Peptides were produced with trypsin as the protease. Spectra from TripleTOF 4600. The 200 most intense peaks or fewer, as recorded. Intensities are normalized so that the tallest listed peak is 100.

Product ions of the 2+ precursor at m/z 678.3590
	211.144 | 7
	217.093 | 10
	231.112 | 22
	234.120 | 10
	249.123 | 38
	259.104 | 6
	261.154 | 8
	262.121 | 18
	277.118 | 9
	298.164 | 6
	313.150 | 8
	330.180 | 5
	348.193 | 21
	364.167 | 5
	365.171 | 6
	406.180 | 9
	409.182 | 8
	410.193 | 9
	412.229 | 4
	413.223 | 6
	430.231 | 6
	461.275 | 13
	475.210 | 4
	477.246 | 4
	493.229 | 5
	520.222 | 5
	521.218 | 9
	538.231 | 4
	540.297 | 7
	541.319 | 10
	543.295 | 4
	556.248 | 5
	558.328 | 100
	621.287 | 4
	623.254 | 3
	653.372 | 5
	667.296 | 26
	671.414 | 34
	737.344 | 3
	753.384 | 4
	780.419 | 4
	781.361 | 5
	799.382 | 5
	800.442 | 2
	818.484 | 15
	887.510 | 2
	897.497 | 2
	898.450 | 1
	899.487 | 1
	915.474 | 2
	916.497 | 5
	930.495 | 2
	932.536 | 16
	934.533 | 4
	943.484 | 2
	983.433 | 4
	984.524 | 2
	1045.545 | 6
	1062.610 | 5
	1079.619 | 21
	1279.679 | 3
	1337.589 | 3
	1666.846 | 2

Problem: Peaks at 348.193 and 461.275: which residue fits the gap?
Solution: Between the peaks lies a gap of 113.082, matching leucine or isoleucine (L/I), for which the residue mass is 113.084.

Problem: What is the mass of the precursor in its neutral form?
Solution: 1354.703 Da, i.e. (m/z − 1.00728) × 2.

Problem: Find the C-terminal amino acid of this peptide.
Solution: Lysine (K).

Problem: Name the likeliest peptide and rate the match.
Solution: {"EFFNFLPLSNK": 0.99}

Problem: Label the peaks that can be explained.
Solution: 261.154 y2; 348.193 y3; 461.275 y4; 558.328 y5; 671.414 y6; 818.484 y7; 932.536 y8; 540.297 y9 2+; 277.118 b2; 538.231 b4; 330.180 y3-H2O; 259.104 b2-H2O; 406.180 b3-H2O; 520.222 b4-H2O; 667.296 b5-H2O; 781.361 b6-NH3; 249.123 a2; 211.144 int. LP; 262.121 int. FN

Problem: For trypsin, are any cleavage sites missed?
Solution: None.

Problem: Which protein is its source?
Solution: Propionyl-CoA carboxylase beta chain, mitochondrial (pccb.L, Q6P7H8), residues 275 to 285; it is shared, with other genes numbering 1.